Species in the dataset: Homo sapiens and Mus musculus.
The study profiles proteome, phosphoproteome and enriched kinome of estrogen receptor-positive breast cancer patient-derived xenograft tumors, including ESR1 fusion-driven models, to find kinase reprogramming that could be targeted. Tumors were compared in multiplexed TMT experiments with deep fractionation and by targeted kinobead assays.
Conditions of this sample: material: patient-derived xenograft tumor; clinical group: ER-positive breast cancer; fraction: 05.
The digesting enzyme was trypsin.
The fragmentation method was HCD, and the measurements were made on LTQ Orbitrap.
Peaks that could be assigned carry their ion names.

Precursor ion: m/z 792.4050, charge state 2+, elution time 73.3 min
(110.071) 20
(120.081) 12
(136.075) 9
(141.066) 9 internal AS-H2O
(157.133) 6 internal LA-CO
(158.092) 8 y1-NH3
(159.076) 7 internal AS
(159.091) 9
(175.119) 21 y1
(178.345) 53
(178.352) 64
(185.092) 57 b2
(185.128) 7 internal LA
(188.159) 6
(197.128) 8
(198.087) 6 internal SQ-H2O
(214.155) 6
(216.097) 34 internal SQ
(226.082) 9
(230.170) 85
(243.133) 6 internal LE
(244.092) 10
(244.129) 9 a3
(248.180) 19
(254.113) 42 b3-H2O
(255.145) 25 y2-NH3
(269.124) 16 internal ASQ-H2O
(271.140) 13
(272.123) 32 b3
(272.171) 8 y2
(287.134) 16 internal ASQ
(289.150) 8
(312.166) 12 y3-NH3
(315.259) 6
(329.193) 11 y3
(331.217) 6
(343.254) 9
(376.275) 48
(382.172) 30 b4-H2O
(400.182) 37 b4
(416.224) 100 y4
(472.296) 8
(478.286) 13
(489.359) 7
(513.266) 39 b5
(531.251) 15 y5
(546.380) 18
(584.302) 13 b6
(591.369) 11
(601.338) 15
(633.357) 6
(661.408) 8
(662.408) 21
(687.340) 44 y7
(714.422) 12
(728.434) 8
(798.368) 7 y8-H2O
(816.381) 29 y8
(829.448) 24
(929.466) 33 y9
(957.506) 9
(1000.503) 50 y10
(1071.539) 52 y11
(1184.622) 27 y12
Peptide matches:
1. [Acetyl]-AASQLAALEGVDSGPR (very high, 99%)
Modifications: acetylation on the N-terminus
Theoretical neutral mass: 1582.7951 Da
Share of listed intensity explained: 59%
Bonds covered: 13 of 15
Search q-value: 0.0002
Residues the ladder does not order: A1-A2, G10-V11